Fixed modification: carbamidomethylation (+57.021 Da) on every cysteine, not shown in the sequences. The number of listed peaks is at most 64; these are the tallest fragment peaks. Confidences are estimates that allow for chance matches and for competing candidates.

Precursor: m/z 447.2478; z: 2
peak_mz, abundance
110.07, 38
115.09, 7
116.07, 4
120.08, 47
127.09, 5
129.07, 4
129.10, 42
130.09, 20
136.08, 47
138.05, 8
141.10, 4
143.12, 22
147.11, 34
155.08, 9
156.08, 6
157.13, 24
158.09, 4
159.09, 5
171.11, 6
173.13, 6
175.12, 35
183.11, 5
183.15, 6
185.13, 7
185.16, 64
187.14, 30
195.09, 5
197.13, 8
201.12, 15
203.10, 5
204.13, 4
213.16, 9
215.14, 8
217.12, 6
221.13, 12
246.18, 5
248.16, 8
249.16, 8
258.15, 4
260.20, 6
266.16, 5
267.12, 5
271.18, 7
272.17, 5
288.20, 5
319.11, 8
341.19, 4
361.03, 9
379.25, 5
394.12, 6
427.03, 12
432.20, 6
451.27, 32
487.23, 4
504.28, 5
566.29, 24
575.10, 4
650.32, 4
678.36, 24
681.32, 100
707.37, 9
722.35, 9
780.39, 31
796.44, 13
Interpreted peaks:
m/z 147.11: y1+
m/z 260.20: y2+
m/z 796.44: y7+
m/z 155.08: b2+
m/z 487.23: b5+
m/z 129.10: y1-H2O+
m/z 130.09: y1-NH3+
m/z 127.09: a2+
m/z 120.08: Imm-F
Possible sequences:
1. PGFGQFIK	75%
2. something unlisted	25%

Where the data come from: Proteins were digested with trypsin. Instrument and fragmentation method: Orbitrap Exploris 480, HCD.